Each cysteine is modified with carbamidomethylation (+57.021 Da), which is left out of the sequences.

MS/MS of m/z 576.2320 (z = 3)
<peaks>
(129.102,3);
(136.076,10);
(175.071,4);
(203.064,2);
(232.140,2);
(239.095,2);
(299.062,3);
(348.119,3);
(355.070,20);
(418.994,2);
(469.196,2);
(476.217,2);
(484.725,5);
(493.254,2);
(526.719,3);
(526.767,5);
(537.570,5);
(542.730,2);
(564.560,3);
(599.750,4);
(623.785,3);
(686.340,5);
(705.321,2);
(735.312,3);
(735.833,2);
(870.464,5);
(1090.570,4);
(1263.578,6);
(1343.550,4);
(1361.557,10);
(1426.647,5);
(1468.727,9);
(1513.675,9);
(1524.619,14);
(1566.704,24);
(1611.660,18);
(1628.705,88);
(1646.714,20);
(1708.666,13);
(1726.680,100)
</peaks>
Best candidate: DSYYDDRRS[+79.9663]QEGR - 99%
Formula: C66H100N23O30P | Calculated mass: 1725.6744 Da | Precursor mass error: -0.1 ppm | Explained intensity: 47% | Bonds covered: 6 of 12 | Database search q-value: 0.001 | Protein's organism: Exaiptasia diaphana | Measured neutral mass: 1725.674 Da | Residues whose order the peaks leave open: R7-E11, G12-R13
Peak labels:
m/z 136.076: imm. Y
m/z 175.071: a2
m/z 203.064: b2
m/z 232.140: y2
m/z 348.119: b3-H2O
m/z 484.725: y7++
m/z 493.254: y8-H3PO4++
m/z 599.750: y9++
m/z 870.464: y7-H3PO4
m/z 1263.578: y10-H3PO4
m/z 1343.550: y10-H2O
m/z 1361.557: y10
m/z 1426.647: y11-H3PO4
m/z 1513.675: y12-H3PO4
m/z 1524.619: y11
m/z 1611.660: y12
m/z 1726.680: p

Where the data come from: Taxonomy: Exaiptasia diaphana. Sample conditions: material: whole anemones; extract: TiO2 phosphopeptide enrichment after high pH fractionation. The proteins were cleaved with trypsin. The peak lists were processed by MaxQuant, which moves fragments of known charge to their 1+ m/z.